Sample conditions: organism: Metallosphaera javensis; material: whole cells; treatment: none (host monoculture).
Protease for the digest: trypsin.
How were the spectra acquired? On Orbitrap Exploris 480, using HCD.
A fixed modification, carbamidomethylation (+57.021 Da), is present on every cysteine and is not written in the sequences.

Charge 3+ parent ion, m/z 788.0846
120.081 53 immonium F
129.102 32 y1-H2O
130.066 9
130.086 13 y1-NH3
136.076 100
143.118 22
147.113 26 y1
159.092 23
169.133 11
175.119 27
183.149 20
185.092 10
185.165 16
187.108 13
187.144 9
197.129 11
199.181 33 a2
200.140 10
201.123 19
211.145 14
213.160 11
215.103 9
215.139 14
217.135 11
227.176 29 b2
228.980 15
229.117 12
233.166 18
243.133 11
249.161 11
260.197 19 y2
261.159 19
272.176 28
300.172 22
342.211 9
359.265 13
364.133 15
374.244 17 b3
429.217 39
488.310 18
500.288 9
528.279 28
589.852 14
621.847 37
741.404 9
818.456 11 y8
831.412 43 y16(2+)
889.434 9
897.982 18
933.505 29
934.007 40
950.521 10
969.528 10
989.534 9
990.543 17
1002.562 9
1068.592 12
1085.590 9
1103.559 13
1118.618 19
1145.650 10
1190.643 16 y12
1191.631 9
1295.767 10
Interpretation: IIFLVDPENMGMAIGK(me)GGMNIK [35%]